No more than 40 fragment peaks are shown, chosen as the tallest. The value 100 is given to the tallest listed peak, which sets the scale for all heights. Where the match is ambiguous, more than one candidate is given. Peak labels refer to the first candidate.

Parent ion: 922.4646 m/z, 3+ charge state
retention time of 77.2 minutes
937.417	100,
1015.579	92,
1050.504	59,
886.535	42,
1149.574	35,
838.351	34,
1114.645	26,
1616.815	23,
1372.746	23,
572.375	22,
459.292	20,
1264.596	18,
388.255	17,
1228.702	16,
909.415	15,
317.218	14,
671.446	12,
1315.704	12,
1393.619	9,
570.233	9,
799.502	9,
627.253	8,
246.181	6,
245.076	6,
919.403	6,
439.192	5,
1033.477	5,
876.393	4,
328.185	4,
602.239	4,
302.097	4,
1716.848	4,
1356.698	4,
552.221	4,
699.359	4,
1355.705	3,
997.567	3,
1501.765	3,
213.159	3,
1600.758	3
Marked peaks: 246.181 [y2] | 317.218 [y3] | 388.255 [y4] | 459.292 [y5] | 572.375 [y6] | 671.446 [y7] | 799.502 [y8] | 886.535 [y9] | 1015.579 [y10] | 1114.645 [y11] | 1372.746 [y14] | 1616.815 [y16] | 439.192 [b4] | 570.233 [b5] | 627.253 [b6] | 838.351 [b8] | 937.417 [b9] | 1050.504 [b10] | 1149.574 [b11] | 1264.596 [b12] | 997.567 [y10-H2O] | 1355.705 [y14-NH3] | 552.221 [b5-H2O] | 919.403 [b9-H2O] | 1033.477 [b10-NH3] | 213.159 [internal-VL] | 245.076 [internal-DE] | 302.097 [internal-DEG] | 328.185 [internal-LVD] | 1356.698 [y14-NH3 isotope]
Leading candidate: VDHSMGPNVLVDEGSNVESQVLAAAVK
Conf.: firm, 99%
Chemical formula: C117H193N33O42S; Theoretical neutral mass: 2764.3702 Da; Precursor error: +0.7 ppm; Intensity explained: 89%; Backbone bonds with an ion: 19 of 26; Source protein: ACT domain-containing protein (SMACR_08524, A0A8S8ZFD9); Residues: 242-268; Protein's organism: Sordaria macrospora; Neutral mass: 2764.372 Da

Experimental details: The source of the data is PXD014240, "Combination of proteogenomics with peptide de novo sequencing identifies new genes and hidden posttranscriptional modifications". The sample was prepared from Sordaria macrospora. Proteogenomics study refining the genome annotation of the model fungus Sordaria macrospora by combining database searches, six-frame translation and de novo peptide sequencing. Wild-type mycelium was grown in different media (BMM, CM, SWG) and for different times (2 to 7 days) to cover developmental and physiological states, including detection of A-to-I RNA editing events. Conditions of this sample: strain: R19027 (wild type); genotype: wild type; genome: PRJNA391581; material: mycelium; time: 7 days; medium: BMM liquid medium; method: trypsin digestion, pH 8. The protein sample was treated with trypsin for digestion.